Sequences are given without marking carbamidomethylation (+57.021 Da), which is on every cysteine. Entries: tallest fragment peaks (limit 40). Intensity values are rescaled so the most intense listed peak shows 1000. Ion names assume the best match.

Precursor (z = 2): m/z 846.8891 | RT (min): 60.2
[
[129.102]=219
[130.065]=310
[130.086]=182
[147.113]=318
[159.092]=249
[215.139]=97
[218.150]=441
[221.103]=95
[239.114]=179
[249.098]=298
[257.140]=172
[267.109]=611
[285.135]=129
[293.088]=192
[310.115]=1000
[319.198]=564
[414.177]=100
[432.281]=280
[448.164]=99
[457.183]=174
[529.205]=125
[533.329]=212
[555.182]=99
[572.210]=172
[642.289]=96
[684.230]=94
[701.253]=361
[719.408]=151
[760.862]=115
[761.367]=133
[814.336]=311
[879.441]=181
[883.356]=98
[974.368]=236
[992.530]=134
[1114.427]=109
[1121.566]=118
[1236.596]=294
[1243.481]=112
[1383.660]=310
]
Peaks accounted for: 147.11: y1 +K | 218.15: y2 +A | 319.20: y3 +T | 432.28: y4 +L | 533.33: y5 +T | 719.41: y6 +W | 879.44: y7 +C | 992.53: y8 +L | 1121.57: y9 +E | 1236.60: y10 +D | 1383.66: y11 +F | 760.86: y12²⁺ +H | 310.12: b2 +[+43.0058]-EH | 457.18: b3 +F | 572.21: b4 +D | 701.25: b5 +E | 814.34: b6 +L | 974.37: b7 +C | 129.10: y1-H2O | 130.09: y1-NH3 | 1243.48: b9-H2O | 215.14: internal-TL | 257.14: internal-HF-CO | 285.14: internal-HF | 448.16: internal-CWT | 529.21: internal-HFDE | 159.09: imm W | 761.37: y12²⁺ 13C
Interpretation: [+43.0058]-EHFDELCWTLTAK 99%
PTMs: carbamylation on the N-terminus
Precursor error: +1.4 ppm
Explained intensity: 75%
Protein: Differentially expressed in FDCP 6 homolog (DEF6, Q9H4E7)
Residues: 88-100
Species: Homo sapiens
Observed mass: 1691.764 Da
Order not fixed by the main ion series: none

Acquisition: In terms of species, the sample is from Homo sapiens. Experimental condition: clinical group: histologically normal; time: adult; material: monocytes; extract: basic reversed-phase peptide fractionation; method: basic reversed-phase fractionation, LTQ Orbitrap Elite; fraction: 11. Cleavage enzyme: trypsin. Fragmentation technique: HCD.